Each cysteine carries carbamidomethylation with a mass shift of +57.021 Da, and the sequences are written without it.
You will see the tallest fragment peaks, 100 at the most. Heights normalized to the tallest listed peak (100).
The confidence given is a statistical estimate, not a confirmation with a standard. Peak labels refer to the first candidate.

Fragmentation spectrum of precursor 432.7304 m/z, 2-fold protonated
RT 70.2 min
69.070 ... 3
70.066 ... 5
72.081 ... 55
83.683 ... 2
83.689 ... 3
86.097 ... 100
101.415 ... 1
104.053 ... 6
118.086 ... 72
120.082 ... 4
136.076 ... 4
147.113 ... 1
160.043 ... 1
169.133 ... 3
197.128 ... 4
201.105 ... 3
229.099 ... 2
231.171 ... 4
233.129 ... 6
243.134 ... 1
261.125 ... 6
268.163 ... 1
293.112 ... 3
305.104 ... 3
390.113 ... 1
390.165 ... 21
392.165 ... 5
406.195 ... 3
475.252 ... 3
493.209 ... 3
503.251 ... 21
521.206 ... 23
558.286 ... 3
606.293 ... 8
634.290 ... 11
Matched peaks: 70.066 imm P, 72.081 imm V, 86.097 imm L/I, 104.053 imm M, 118.086 y1, 136.076 imm Y, 201.105 a2, 229.099 b2, 231.171 y2, 233.129 internal PY-CO, 243.134 internal EL, 261.125 internal PY, 293.112 internal YE, 390.165 internal PYE, 392.165 b3, 406.195 internal YEL, 493.209 a4, 503.251 internal PYEL, 521.206 b4, 606.293 a5, 634.290 b5
Match: MPYELIV
Posterior probability: 0.95
Modifications: none; Elemental formula: C41H65N7O11S; Theoretical neutral mass: 863.4463 Da; Share of listed intensity explained: 91%; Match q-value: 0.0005; Taxon: Psylliodes chrysocephalus; Observed mass: 863.446 Da; Stretches of unproven order: M1-P2

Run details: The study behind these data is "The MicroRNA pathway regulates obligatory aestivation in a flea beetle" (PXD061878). Material from Psylliodes chrysocephalus was analysed. The protease here was trypsin. MS instrument: Q Exactive | fragmentation: HCD.